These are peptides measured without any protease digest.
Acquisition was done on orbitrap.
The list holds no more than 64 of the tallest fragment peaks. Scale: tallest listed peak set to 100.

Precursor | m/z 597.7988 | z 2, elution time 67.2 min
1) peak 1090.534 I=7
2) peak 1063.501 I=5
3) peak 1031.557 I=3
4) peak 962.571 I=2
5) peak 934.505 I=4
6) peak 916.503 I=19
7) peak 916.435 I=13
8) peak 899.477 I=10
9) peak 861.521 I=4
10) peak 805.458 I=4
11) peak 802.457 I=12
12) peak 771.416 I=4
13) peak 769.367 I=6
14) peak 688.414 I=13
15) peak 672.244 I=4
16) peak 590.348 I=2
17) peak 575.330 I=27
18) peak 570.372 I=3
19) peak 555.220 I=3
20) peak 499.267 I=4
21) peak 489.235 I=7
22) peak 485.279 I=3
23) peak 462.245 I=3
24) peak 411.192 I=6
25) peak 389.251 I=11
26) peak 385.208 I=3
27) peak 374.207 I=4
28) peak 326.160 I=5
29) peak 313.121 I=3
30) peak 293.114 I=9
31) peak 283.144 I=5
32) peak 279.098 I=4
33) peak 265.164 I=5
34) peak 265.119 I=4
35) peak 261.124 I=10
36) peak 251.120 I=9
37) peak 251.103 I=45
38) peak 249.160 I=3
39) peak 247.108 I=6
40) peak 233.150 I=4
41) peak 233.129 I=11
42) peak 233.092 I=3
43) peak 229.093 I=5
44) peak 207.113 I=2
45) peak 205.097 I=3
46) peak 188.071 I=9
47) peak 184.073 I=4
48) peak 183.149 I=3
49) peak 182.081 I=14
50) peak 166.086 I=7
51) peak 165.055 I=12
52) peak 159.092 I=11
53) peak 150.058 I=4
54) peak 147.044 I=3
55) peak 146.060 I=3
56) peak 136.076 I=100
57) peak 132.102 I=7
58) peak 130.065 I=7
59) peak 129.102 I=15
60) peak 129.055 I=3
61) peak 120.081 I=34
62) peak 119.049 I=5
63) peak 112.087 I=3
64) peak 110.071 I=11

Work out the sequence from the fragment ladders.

The precursor at m/z 597.7988, charge 2+, has a neutral mass of 1193.583 Da.

y series, read from the C-terminus, beginning at water plus a proton (19.018):
y1 132.102: +113.084 = L/I
y2 233.150: +101.048 = T
y3 389.251: +156.101 = R
y4 575.330: +186.079 = W
y5 688.414: +113.084 = L/I
y6 802.457: +114.043 = N
y7 916.503: +114.046 = N
Between the last y ion and the whole peptide (MH+): 278.09 = a gap consistent with D + Y, or M + M(+15.99)

b ladder (N-terminus first), start = proton (1.007):
b2 279.098: +278.091 = a gap consistent with D + Y, or F + M, or M + M(+15.99)
b? 1063.501: +784.403 = a gap (residues unknown)
Going from the last b ion to the whole peptide (MH+ minus water): 113.08 = L/I

From these steps alone: <278.091>NNLWRTL. L = Leu or Ile.

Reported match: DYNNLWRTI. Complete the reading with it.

DY accounts for the 278.091 gap (calc. 278.090).
Calculated mass 1193.583 Da; observed 1193.583 Da.

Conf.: very high
Fragment assignments: 132.10 is y1 | 233.15 is y2 | 389.25 is y3 | 575.33 is y4 | 688.41 is y5 | 802.46 is y6 | 916.50 is y7 | 279.10 is b2 | 1063.50 is b8 | 899.48 is y7-NH3 | 251.10 is a2 | 229.09 is internal-NN | 112.09 is immonium R-NH3 | 136.08 is immonium Y | 159.09 is immonium W